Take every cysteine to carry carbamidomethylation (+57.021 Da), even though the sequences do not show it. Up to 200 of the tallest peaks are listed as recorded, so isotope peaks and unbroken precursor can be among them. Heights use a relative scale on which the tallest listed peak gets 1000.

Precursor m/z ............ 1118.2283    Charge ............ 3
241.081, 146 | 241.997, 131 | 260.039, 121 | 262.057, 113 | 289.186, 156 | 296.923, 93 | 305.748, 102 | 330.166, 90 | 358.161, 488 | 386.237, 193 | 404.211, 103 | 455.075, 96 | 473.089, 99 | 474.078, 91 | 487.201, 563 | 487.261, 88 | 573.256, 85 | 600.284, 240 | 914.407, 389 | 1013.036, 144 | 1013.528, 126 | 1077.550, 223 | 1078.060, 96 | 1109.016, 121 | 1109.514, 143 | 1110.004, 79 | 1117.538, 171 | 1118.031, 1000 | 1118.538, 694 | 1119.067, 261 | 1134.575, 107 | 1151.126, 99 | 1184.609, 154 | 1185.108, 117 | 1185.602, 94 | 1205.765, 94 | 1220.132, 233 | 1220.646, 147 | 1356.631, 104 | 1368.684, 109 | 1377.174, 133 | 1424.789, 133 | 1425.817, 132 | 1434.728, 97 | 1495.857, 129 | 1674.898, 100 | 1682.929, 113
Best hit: unidentified
Observed mass: 3351.663 Da

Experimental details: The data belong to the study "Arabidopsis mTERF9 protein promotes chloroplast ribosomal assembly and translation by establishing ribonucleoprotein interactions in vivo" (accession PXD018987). The analysed material came from Arabidopsis thaliana. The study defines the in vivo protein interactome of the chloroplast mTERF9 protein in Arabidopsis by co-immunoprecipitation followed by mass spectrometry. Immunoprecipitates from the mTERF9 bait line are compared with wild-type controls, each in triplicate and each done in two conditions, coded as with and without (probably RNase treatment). Data acquired on Q Exactive.